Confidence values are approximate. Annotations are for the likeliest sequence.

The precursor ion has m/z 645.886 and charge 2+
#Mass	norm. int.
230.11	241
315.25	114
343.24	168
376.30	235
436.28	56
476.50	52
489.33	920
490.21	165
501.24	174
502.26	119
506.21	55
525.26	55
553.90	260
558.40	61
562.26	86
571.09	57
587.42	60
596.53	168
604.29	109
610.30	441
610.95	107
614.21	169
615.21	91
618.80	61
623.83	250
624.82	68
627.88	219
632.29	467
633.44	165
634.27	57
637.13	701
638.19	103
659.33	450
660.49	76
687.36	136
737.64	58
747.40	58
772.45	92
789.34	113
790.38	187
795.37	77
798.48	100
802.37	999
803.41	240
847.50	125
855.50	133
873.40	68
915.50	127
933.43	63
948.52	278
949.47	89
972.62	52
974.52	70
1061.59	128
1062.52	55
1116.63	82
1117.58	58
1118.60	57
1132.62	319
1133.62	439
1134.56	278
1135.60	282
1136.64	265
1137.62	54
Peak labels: 376.30 = y1+; 489.33 = y2+; 604.29 = y3+; 847.50 = y5+; 948.52 = y6+; 343.24 = b1+; 558.40 = b3+; 687.36 = b4+; 802.37 = b5+; 915.50 = b6+; 587.42 = y3-NH3+; 315.25 = a1+; 637.13 = parent-H2O++; 490.21 = y2+ iso1; 803.41 = b5+ iso1; 949.47 = y6+ iso1
Assignment: (+229.16)-LTNEDIK(+229.16) [low, 55%]; else (+229.16)-LTQDDIK(+229.16) [very low, 20%]; else (+229.16)-LNTEDIK(+229.16) [very low, 20%]
The fragments do not clearly separate these candidates.
Neutral mass: 1289.757 Da

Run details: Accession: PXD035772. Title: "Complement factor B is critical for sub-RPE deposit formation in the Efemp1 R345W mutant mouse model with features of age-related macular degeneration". The sample was prepared from Mus musculus. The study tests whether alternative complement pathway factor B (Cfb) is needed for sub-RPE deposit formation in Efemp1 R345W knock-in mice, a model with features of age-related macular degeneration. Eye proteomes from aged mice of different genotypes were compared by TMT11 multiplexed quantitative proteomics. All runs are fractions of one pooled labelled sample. Protein digestion was performed with trypsin. The measurements used Orbitrap Fusion Lumos as the mass spectrometer and CID for fragmentation. The fragment scans are low resolution (about ±0.5 m/z).